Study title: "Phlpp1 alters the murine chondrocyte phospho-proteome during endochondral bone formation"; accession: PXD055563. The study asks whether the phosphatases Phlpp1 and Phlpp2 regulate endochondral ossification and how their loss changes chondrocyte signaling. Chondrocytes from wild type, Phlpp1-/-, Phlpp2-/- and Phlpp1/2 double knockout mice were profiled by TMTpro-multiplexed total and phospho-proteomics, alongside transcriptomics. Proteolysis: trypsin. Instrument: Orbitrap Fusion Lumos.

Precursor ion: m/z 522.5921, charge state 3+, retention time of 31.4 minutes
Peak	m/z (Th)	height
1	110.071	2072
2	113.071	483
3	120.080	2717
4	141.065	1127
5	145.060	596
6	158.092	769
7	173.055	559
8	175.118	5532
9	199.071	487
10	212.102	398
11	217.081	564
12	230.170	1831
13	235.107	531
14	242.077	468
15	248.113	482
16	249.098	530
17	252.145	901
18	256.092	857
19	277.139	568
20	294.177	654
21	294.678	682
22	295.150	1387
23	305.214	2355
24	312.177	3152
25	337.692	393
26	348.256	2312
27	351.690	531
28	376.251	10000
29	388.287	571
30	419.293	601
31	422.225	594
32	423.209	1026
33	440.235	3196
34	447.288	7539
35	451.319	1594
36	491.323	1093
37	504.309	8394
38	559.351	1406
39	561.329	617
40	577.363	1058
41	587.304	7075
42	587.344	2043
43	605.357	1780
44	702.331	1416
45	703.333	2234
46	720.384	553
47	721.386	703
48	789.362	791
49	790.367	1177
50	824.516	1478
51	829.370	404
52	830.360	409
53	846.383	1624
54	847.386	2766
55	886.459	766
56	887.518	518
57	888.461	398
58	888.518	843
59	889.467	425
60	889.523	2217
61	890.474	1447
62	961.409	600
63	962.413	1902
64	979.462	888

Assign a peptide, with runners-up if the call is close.
* (tmtpro)-AAGTDGSDFQHR - confident

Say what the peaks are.
110.071	immonium H
120.080	immonium F
145.060	int. GS
158.092	y1-NH3
173.055	int. DG
175.118	y1
199.071	int. TD-H2O
217.081	int. TD
295.150	y2-NH3
305.214	tag ion
312.177	y2
348.256	a1
376.251	b1
419.293	a2
422.225	y3-H2O
423.209	y3-NH3
440.235	y3
447.288	b2
504.309	b3
577.363	a4
587.304	y4
587.344	b4-H2O
605.357	b4
702.331	y5
720.384	b5
789.362	y6
846.383	y7
961.409	y8
979.462	b8